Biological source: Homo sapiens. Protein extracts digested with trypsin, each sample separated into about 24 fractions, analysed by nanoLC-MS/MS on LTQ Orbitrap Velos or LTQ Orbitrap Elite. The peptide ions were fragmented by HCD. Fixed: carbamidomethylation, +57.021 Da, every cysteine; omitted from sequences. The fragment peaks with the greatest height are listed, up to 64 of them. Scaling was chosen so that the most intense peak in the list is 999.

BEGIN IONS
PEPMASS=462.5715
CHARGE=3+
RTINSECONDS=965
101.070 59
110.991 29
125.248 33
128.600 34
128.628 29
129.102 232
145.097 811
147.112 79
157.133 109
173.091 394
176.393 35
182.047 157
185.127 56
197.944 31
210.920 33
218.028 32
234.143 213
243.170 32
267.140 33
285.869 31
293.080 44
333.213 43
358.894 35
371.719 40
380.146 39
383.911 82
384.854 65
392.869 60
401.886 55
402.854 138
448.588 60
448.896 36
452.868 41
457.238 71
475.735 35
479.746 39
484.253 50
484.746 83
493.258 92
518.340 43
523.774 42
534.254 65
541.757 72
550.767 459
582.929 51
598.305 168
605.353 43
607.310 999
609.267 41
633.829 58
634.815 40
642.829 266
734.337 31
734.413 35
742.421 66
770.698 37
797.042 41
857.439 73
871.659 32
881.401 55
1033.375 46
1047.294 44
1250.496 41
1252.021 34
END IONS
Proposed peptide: TALDQDHSGKVSK 0.99
PTMs: none | Elemental formula: C57H96N18O22 | Calculated mass: 1384.6947 Da | Precursor mass error: -1.4 ppm | Matched intensity: 69% | Stretches of unproven order: S8-K10
Ion assignments: y1 (147.112) | y2 (234.143) | y3 (333.213) | y6 (605.353) | y7 (742.421) | y7^2 (371.719) | y8 (857.439) | y9^2 (493.258) | y10^2 (550.767) | y11^2 (607.310) | y12^2 (642.829) | b2 (173.091) | y1-18 (129.102) | y9-18^2 (484.253) | y9-17^2 (484.746) | y10-18^2 (541.757) | y11-18^2 (598.305) | y12-18^2 (633.829) | a2 (145.097) | int AL-28 (157.133) | int AL (185.127) | Imm-Q (101.070)